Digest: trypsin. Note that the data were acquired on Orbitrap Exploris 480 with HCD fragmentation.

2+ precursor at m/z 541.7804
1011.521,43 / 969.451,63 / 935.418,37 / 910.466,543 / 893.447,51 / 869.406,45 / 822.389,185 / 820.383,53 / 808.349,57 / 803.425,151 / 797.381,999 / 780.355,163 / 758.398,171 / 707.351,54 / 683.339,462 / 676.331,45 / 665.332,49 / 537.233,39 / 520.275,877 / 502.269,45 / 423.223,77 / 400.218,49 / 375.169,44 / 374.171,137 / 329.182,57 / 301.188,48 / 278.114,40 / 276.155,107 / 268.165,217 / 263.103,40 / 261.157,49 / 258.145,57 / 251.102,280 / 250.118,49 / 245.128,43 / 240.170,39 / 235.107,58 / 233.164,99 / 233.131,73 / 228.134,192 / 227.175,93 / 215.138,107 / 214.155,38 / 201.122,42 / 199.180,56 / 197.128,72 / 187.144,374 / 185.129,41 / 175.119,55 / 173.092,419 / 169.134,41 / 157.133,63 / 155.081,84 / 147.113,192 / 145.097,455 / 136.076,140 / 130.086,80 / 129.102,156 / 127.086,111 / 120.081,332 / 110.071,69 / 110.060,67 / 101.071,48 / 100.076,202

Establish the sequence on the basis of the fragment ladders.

Precursor (2+) at m/z 541.7804: neutral mass 1081.546 Da.

Starting from water plus a proton (19.018), the y series reads from the C-terminus:
y1 147.113: +128.095 = K
y2 276.155: +129.042 = E
y3 423.223: +147.068 = F
y4 520.275: +97.052 = P
y5 683.339: +163.064 = Y
y6 797.381: +114.042 = N
y7 910.466: +113.085 = L/I
y8 1011.521: +101.055 = T
Step from the final y ion to the whole peptide (MH+): 71.03 = A

b series (read from the N-terminus; start 1.007, a proton):
b2 173.092: +172.085 = a mass that would fit A + T
b4 400.218: +227.126 = a mass that would fit A + R, or L/I + N, or Q + V

The match is the peptide ATINYPFEK. Its calculated mass is 1081.544 Da. Telling L from I takes more than these masses.

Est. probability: 99%
Fragment ions: 147.113: y1 | 276.155: y2 | 423.223: y3 | 520.275: y4 | 683.339: y5 | 797.381: y6 | 910.466: y7 | 1011.521: y8 | 173.092: b2 | 400.218: b4 | 129.102: y1-H2O | 130.086: y1-NH3 | 258.145: y2-H2O | 502.269: y4-H2O | 665.332: y5-H2O | 780.355: y6-NH3 | 893.447: y7-NH3 | 155.081: b2-H2O | 268.165: b3-H2O | 145.097: a2 | 187.144: internal TI-CO | 197.128: internal TI-H2O | 215.138: internal TI | 228.134: internal IN | 245.128: internal PF | 250.118: internal NY-CO | 278.114: internal NY | 329.182: internal TIN | 374.171: internal PFE | 375.169: internal NYP | 537.233: internal YPFE | 120.081: immonium F | 136.076: immonium Y